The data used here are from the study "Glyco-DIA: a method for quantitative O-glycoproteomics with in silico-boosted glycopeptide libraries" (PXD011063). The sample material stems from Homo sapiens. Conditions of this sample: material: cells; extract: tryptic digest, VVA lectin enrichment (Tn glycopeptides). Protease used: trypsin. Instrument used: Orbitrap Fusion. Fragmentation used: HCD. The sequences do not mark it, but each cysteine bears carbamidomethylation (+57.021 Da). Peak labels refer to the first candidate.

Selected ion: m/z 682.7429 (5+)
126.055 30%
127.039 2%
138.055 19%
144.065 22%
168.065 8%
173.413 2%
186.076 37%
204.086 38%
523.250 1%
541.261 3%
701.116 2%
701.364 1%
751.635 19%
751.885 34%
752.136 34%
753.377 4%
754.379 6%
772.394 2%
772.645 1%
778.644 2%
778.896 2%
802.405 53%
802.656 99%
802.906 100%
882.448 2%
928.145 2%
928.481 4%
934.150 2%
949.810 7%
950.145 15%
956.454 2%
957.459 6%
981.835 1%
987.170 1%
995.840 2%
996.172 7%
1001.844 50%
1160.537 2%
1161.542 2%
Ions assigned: no assignments
First choice: unidentified